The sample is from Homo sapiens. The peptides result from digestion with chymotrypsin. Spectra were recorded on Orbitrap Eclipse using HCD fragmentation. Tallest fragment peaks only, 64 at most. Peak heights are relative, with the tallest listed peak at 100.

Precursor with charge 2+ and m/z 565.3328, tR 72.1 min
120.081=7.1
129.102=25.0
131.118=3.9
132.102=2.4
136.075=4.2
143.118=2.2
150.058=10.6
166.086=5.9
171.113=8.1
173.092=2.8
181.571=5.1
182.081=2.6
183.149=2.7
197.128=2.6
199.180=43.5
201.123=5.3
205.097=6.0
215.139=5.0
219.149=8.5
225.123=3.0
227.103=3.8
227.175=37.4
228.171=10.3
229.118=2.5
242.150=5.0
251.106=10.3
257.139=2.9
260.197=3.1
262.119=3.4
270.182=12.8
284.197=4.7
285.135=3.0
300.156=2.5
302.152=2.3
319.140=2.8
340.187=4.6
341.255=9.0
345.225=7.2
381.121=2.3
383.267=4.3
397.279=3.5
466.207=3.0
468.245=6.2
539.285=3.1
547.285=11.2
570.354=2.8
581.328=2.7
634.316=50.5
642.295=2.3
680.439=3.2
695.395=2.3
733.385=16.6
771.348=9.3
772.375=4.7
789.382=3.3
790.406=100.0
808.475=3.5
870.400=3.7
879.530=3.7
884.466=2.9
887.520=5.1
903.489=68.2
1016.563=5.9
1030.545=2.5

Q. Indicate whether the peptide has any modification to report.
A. No, there is none to report.

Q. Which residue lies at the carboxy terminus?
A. Leucine or isoleucine [L/I].

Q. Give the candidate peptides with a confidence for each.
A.
  LLIGVSSDRGL, 0.99

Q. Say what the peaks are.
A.
* 790.406 = y8
* 903.489 = y9
* 634.316 = y6
* 199.180 = a2
* 227.175 = b2
* 733.385 = y7
* 270.182 = internal IGV
* 547.285 = y5
* 171.113 = y2-H2O
* 345.225 = y3
* 284.197 = internal LIG
* 383.267 = internal LIGV
* 397.279 = b4
* 132.102 = y1

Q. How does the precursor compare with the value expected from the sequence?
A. The error is +0.7 ppm relative to the theoretical m/z of 565.3324.

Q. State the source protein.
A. ATP synthase F(1) complex subunit gamma, mitochondrial (ATP5F1C, P36542), residues 92 to 102.